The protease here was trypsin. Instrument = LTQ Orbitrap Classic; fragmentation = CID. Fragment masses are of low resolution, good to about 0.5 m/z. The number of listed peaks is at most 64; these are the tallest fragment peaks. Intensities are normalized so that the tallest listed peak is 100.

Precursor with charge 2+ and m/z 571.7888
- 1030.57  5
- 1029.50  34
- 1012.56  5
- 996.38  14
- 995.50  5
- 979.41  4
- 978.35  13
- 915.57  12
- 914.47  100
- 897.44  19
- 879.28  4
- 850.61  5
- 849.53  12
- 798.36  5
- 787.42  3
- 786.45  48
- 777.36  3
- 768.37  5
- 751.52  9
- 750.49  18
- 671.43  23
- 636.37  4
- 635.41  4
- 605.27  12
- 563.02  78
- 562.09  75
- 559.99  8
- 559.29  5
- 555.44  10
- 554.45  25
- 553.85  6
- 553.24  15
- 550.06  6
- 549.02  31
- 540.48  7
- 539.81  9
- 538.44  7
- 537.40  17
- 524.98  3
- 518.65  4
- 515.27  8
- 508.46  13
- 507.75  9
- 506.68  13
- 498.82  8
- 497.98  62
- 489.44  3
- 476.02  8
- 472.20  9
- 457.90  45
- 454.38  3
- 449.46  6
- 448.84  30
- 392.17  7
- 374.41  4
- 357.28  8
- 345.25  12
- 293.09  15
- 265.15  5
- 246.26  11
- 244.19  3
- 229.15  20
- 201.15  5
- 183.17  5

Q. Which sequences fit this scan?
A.
1) IDQDYYVVK (very high, 99%)

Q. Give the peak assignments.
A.
  914.47 y7
  563.02 precursor-H2O^2
  786.45 y6
  457.90 y7^2
  1029.50 y8
  448.84 y7-H2O^2
  671.43 y5
  229.15 b2
  897.44 b7
  996.38 b8
  508.46 y4
  915.57 y7+i
  345.25 y3
  246.26 y2
  472.20 b4
  515.27 y8^2
  357.28 b3
  1012.56 y8-NH3
  1030.57 y8+i
  201.15 a2
  768.37 y6-H2O
  798.36 b6
  635.41 b5
  787.42 y6+i

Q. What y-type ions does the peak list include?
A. y2, y3, y4, y5, y6, y7 and y8.

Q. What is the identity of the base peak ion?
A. m/z 914.47 represents y7, namely the last 7 residues (QDYYVVK), charge 1+.

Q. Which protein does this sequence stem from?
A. TrkA family potassium uptake protein (K0H07_01770, A0AAW4YYW8), residues 141 to 149 (shared; other genes: 2).

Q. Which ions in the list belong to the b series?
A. b2, b3, b4, b5, b6, b7 and b8.